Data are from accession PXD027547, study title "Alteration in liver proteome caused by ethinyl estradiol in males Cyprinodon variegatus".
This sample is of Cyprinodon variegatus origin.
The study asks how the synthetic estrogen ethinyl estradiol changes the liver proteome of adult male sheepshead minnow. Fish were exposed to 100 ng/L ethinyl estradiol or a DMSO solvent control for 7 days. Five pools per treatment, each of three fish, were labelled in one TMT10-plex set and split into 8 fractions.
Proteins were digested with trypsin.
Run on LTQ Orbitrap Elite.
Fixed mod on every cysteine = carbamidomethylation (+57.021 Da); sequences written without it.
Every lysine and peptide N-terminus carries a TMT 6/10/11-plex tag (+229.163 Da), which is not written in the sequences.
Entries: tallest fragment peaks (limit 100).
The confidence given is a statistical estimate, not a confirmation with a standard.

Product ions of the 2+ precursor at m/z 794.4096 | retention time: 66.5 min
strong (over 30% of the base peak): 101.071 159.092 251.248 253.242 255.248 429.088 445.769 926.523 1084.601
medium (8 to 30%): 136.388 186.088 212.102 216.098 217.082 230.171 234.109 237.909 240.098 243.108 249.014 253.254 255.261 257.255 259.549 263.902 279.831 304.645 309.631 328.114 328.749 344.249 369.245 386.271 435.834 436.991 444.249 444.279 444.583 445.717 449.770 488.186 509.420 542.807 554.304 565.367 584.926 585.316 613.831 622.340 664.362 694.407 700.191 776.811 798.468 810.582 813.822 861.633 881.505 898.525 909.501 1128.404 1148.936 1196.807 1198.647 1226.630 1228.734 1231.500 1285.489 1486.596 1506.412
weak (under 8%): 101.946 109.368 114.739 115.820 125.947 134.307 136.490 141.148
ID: RPVESQWGGQQS
Certainty: very strong
Next best: -
Chemical formula: C65[13C]4H107N20[15N]O22 | Intensity explained: 26% | Precursor neutral mass: 1586.805 Da
Peak labels:
- 101.071: imm(Q)
- 159.092: imm(W)
- 216.098: y2-H2O
- 217.082: y2-NH3
- 230.171: whole tag
- 234.109: y2
- 243.108: int. GGQ
- 386.271: b1
- 565.367: b3-NH3
- 585.316: b8^2
- 613.831: b9^2
- 694.407: b4-NH3
- 798.468: b5
- 898.525: a6
- 909.501: b6-NH3
- 926.523: b6